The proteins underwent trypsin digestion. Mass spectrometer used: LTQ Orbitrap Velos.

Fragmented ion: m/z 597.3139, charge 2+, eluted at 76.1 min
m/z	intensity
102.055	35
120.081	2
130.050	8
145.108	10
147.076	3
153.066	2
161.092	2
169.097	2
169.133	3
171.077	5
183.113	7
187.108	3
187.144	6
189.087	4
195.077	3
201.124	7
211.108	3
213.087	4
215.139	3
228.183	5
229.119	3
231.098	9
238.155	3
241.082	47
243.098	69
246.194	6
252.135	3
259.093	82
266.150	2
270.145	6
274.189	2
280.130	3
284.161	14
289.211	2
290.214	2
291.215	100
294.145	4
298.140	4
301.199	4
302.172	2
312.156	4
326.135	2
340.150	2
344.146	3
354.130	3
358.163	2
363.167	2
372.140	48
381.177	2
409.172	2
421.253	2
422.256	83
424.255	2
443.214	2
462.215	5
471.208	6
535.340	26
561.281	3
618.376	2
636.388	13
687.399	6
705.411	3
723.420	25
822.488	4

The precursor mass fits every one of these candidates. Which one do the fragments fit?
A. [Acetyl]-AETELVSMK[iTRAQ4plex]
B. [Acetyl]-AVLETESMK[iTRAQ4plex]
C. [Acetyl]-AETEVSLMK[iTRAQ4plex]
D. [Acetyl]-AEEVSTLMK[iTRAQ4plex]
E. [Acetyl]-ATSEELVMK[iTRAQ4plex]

Which one? D, [Acetyl]-AEEVSTLMK[iTRAQ4plex].

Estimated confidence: 99%
Annotation:
ion	m/z
y1	291.215
y2	422.256
y3	535.340
y4	636.388
y5	723.420
y6	822.488
b2	243.098
b3	372.140
b4	471.208
y1-NH3	274.189
y4-H2O	618.376
y5-H2O	705.411
b3-H2O	354.130
a3	344.146
a4	443.214
internal-ST-CO	161.092
internal-VS-H2O	169.097
internal-ST-H2O	171.077
internal-VS	187.108
internal-TL-CO	187.144
internal-ST	189.087
internal-EV-CO	201.124
internal-EV-H2O	211.108
internal-TL	215.139
internal-EV	229.119
internal-EE-CO	231.098
internal-EE-H2O	241.082
internal-EE	259.093
internal-STL-H2O	284.161
internal-STL	302.172
internal-EEV-H2O	340.150
internal-EEV	358.163
imm(E)	102.055
cleaved tag	145.108